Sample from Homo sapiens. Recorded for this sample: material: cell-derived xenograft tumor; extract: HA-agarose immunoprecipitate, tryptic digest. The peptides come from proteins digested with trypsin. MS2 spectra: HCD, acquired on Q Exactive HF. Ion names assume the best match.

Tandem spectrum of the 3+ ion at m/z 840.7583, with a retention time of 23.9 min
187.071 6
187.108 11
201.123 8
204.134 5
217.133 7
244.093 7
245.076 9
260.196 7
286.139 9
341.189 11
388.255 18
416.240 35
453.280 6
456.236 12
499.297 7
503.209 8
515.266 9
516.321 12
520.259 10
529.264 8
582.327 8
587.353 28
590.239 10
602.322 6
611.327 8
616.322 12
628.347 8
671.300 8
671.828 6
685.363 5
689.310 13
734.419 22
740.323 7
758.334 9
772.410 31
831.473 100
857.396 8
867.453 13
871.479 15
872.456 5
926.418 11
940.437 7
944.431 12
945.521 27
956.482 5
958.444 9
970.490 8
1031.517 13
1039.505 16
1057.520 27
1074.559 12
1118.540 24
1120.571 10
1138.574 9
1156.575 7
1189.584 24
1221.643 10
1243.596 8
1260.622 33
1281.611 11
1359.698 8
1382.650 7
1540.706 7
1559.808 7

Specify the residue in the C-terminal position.
K = lysine.

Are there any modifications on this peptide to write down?
Yes, list acetylation on the N-terminus and carbamidomethylation on C16.

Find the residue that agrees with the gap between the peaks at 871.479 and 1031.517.
The distance between the peaks is 160.038, which fits the residue mass of cysteine (C) with carbamidomethylation, 160.031.

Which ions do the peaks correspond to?
y2 +GK	204.13
y3 +H	341.19
y5 +FQ	616.32
y7 +GV	772.41
y8 +V	871.48
y9 +C(+57.02)	1031.52
y10 +S	1118.54
y11 +Y	1281.61
y12 +T	1382.65
y14 +GT	1540.71
b6	582.33
b9 +GID	867.45
y2-NH3	187.11
b8-H2O	734.42
b13-H2O	1221.64
b13-H2O++	611.33
internal-GID	286.14

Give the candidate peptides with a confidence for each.
(+42.01)-SKGPAVGIDLGTTYSC(+57.02)VGVFQHGK
ID confidence: 99%

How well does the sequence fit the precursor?
The calculated value is m/z 840.7566, and the resulting error is +2.1 ppm.